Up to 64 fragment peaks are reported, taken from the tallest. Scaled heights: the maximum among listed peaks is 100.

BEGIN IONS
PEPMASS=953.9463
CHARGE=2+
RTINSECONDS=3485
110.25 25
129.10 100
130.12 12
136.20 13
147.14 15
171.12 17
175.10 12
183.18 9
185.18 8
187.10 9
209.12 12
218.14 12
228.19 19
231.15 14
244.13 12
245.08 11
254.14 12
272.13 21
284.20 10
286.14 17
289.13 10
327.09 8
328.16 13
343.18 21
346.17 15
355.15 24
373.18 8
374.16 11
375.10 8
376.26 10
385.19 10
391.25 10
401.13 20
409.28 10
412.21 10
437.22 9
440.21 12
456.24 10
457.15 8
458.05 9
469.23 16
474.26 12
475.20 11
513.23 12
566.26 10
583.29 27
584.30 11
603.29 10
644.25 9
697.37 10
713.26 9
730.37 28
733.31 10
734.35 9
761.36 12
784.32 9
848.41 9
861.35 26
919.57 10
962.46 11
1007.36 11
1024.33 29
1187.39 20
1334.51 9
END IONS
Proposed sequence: VKDETFYYMFGGNHAK, 99%
Theoretical neutral mass: 1905.8720 Da
Precursor error: +3.2 ppm
Intensity explained: 41%
Backbone bonds with an ion: 12 of 15
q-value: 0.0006
From protein: ribonuclease H (SPN3US_0207, G5DEV0)
Location: 250-265
Species: Salmonella phage
Precursor neutral mass: 1905.878 Da
Order not fixed by the main ion series: V1-K2, E4-T5
Peak annotations: 129.10 -> y1-H2O, 136.20 -> immonium Y, 147.14 -> y1, 218.14 -> y2, 228.19 -> b2, 343.18 -> b3, 355.15 -> y3, 469.23 -> y4, 566.26 -> y6-NH3, 583.29 -> y6, 584.30 -> y6 isotope, 730.37 -> y7, 861.35 -> y8, 1024.33 -> y9, 1187.39 -> y10, 1334.51 -> y11

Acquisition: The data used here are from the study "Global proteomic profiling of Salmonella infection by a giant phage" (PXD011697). Sampled organism(s): Salmonella phage SPN3US. Sample conditions: material: cells; medium: M9CA medium with glucose. Cleaved with trypsin. The spectra were recorded on Orbitrap Fusion Lumos. Low-resolution MS/MS; allow 0.5 m/z on fragment masses.